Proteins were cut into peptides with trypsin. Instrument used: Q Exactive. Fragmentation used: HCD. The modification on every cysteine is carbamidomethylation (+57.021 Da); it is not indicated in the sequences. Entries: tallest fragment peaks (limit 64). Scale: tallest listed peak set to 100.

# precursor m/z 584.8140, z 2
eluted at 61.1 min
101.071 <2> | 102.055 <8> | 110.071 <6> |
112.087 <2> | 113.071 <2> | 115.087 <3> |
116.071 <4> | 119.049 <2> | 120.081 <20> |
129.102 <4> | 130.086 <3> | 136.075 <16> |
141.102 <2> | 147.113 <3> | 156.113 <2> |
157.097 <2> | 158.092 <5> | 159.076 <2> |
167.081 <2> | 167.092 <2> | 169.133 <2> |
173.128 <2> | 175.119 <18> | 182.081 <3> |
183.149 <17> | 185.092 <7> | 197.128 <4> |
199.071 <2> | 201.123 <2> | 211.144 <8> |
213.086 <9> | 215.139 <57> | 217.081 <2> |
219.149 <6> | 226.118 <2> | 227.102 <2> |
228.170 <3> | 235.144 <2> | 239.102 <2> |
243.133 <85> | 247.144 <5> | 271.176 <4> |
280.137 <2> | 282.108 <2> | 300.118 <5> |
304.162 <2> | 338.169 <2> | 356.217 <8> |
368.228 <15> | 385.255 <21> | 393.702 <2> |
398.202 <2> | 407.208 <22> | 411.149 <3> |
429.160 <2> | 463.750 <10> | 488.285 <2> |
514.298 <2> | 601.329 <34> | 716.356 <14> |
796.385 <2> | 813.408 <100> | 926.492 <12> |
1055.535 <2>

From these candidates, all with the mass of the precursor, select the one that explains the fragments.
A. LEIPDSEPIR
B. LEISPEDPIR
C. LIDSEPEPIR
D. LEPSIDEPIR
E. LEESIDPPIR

Choice A (LEIPDSEPIR). A count of matched b and y ions gives 12 for A, 9 for B, 4 for C, 7 for D and 6 for E.

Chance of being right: 99%
What each peak is:
* 102.055 = immonium E
* 112.087 = immonium R-NH3
* 158.092 = y1-NH3
* 175.119 = y1
* 183.149 = int. IP-CO
* 185.092 = int. PD-CO
* 199.071 = int. SE-H2O
* 211.144 = int. IP
* 213.086 = int. PD
* 215.139 = a2
* 217.081 = int. SE
* 227.102 = int. EP
* 243.133 = b2
* 271.176 = y2-NH3
* 282.108 = int. PDS-H2O
* 300.118 = int. PDS
* 356.217 = b3
* 368.228 = y3-NH3
* 385.255 = y3
* 398.202 = y7-H2O(2+)
* 407.208 = y7(2+)
* 429.160 = int. PDSE
* 463.750 = y8(2+)
* 514.298 = y4
* 601.329 = y5
* 716.356 = y6
* 796.385 = y7-NH3
* 813.408 = y7
* 926.492 = y8
* 1055.535 = y9